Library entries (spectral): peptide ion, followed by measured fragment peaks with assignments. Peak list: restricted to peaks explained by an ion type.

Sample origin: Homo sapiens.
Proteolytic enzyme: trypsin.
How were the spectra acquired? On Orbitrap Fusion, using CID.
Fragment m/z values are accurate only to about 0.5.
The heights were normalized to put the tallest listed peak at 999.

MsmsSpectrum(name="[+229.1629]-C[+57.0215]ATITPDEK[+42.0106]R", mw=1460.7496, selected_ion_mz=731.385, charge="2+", ions=[
    (1117.6, 222, "b8+"),
    (1001.5, 141, "y8+"),
    (988.5, 621, "b7+"),
    (900.6, 126, "y7+"),
    (787.4, 243, "y6+"),
    (776.4, 434, "b5+"),
    (686.4, 446, "y5+"),
    (657.3, 113, "b4-H2O+"),
    (647.4, 130, "a4+"),
    (562.2, 350, "b3+"),
    (474.3, 999, "y3+"),
    (461.2, 161, "b2+"),
    (450.6, 136, "y7++"),
    (390.1, 308, "b1+"),
    (362.1, 150, "a1+"),
    (345.2, 654, "y2+")
])
Probability correct: 99%

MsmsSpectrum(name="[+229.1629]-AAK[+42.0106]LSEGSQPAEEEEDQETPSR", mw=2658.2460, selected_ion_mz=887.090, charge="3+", ions=[
    (1516.7, 240, "y13+"),
    (1440.9, 112, "b12+"),
    (1311.6, 53, "b11+"),
    (1219.5, 68, "y10+"),
    (1151.2, 797, "b19++"),
    (1143.8, 999, "b9+"),
    (1142.2, 242, "b19-H2O++"),
    (1100.6, 464, "b18++"),
    (1090.6, 74, "y9+"),
    (1015.7, 86, "b8+"),
    (961.5, 84, "y8+"),
    (928.6, 115, "b7+"),
    (872.7, 72, "b6+ isotope"),
    (871.6, 230, "b6+"),
    (866.4, 143, "y15++"),
    (854.5, 97, "b6-NH3+"),
    (850.0, 69, "b14++"),
    (832.5, 65, "y7+"),
    (822.9, 97, "y14++"),
    (759.0, 708, "y13++"),
    (742.5, 90, "b5+"),
    (656.3, 63, "b4+ isotope"),
    (655.3, 202, "b4+"),
    (589.3, 163, "y5+"),
    (542.3, 133, "b3+"),
    (508.3, 113, "b8++"),
    (460.1, 252, "y4+"),
    (360.4, 57, "y3+ isotope"),
    (359.2, 467, "y3+")
])
Probability correct: 99%

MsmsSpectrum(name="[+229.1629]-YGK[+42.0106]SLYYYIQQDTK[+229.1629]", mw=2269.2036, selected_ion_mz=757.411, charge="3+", ions=[
    (1422.8, 168, "b9+"),
    (1309.7, 129, "b8+"),
    (983.7, 186, "b6+"),
    (947.8, 204, "b13++"),
    (897.3, 136, "b12++"),
    (848.4, 290, "y5+"),
    (840.0, 352, "b11++"),
    (830.4, 132, "y5-H2O+"),
    (820.5, 211, "b5+"),
    (712.1, 999, "b9++"),
    (707.4, 253, "b4+"),
    (679.4, 135, "a4+"),
    (655.3, 889, "b8++"),
    (620.5, 184, "b3+"),
    (592.3, 377, "y3+"),
    (573.8, 307, "b7++"),
    (492.4, 135, "b6++"),
    (477.3, 259, "y2+"),
    (376.4, 553, "y1+")
])
Probability correct: 99%

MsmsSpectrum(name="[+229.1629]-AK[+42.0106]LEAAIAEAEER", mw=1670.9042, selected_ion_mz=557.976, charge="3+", ions=[
    (968.6, 65, "b7+"),
    (855.6, 387, "b6+"),
    (818.4, 53, "y7+ isotope"),
    (817.4, 128, "y7+"),
    (784.4, 83, "b5+"),
    (705.4, 107, "y6+ isotope"),
    (704.3, 712, "y6+"),
    (633.4, 601, "y5+"),
    (620.4, 426, "b10++"),
    (615.3, 57, "y5-H2O+"),
    (584.9, 313, "b9++"),
    (545.2, 206, "y10++"),
    (520.4, 920, "b8++"),
    (504.1, 298, "y4+"),
    (484.9, 999, "b7++"),
    (480.3, 72, "y9++"),
    (433.2, 303, "y3+"),
    (428.3, 650, "b6++"),
    (409.2, 118, "y7++"),
    (392.9, 288, "b5++"),
    (357.1, 102, "b4++"),
    (304.2, 59, "y2+")
])
Probability correct: 99%